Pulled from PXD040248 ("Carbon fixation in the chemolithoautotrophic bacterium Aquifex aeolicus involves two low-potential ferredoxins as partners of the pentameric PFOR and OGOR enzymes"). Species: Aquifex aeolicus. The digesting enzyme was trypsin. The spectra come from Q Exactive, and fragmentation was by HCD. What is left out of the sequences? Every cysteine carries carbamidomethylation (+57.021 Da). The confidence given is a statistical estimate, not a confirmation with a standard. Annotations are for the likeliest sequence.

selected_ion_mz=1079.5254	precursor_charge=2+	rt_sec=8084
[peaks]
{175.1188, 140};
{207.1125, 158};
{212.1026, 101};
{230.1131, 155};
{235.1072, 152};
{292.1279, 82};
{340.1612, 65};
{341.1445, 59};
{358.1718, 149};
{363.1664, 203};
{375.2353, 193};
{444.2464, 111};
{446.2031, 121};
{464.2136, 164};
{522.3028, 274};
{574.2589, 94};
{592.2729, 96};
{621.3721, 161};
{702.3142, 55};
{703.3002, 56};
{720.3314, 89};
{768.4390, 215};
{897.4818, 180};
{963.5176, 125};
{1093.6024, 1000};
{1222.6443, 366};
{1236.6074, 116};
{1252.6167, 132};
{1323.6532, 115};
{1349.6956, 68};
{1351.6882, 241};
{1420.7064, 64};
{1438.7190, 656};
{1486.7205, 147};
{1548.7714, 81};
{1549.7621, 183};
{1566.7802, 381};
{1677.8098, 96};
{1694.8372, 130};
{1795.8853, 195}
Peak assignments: 175.1188 -> y1+; 375.2353 -> y3+; 522.3028 -> y4+; 621.3721 -> y5+; 768.4390 -> y6+; 897.4818 -> y7+; 1093.6024 -> y9+; 1222.6443 -> y10+; 1351.6882 -> y11+; 1438.7190 -> y12+; 1566.7802 -> y13+; 1694.8372 -> y14+; 1795.8853 -> y15+; 235.1072 -> b2+; 363.1664 -> b3+; 464.2136 -> b4+; 592.2729 -> b5+; 720.3314 -> b6+; 1420.7064 -> y12-H2O+; 1548.7714 -> y13-H2O+; 1549.7621 -> y13-NH3+; 1677.8098 -> y14-NH3+; 446.2031 -> b4-H2O+; 574.2589 -> b5-H2O+; 702.3142 -> b6-H2O+; 703.3002 -> b6-NH3+; 207.1125 -> a2+; 212.1026 -> int QT-H2O; 230.1131 -> int QT; 292.1279 -> int YQ; 340.1612 -> int QTQ-H2O; 358.1718 -> int QTQ
Proposed sequence: AYQTQQSEEPVEFVFSIR
P(correct): 99%
Other contenders: nothing close
Modifications: none
Elemental formula: C97H144N24O32
Calculated monoisotopic mass: 2157.0378 Da
Mass error: -0.7 ppm
Intensity explained: 88%
Protein: ATPase dynein-related AAA domain-containing protein (aq_2011, O67811)
Precursor neutral mass: 2157.036 Da